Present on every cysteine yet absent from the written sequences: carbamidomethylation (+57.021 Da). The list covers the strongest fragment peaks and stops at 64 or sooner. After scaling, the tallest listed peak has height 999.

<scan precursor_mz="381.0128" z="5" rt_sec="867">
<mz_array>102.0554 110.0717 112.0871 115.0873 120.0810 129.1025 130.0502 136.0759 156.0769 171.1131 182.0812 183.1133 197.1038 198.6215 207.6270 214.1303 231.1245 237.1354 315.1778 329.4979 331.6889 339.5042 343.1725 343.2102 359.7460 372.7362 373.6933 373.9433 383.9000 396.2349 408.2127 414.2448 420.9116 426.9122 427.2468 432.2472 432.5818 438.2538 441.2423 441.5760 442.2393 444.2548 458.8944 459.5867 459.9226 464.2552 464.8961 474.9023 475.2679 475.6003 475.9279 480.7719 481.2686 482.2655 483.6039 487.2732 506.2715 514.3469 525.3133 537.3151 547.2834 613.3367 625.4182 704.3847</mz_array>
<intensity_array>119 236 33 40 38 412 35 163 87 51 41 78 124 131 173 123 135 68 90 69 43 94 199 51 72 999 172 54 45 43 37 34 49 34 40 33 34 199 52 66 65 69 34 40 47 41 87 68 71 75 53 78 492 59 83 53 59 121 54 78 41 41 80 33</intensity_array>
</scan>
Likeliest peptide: GREVEEKIKQTHRKY
Assignment confidence: 99%
Alternatives: nothing close
Modifications: none; Molecular formula: C82H137N27O25; Precursor mass error: -0.1 ppm; Intensity explained: 24%; Bonds covered: 8 of 14; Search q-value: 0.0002; Protein's organism: Homo sapiens; Observed mass: 1900.028 Da
Peak identities: 110.0717 = imm. H, 343.1725 = b3, 136.0759 = imm. Y, 197.1038 = b2-NH3, 214.1303 = b2, 102.0554 = imm. E, 315.1778 = a3, 480.7719 = y7++, 537.3151 = y8++, 444.2548 = y10+++, 442.2393 = b4, 487.2732 = y11+++, 182.0812 = y1, 408.2127 = y6-NH3++, 414.2448 = a4, 704.3847 = y5, 112.0871 = imm. R-NH3

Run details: The sample was obtained from Homo sapiens. Experimental condition: material: prefrontal cortex, sarkosyl-insoluble filament extract; clinical group: FTLD-TDP type C; extract: sarkosyl-insoluble, chymotrypsin digest; fraction: 4. Protein cleavage by chymotrypsin. The fragmentation method was HCD, and the measurements were made on Q Exactive Plus.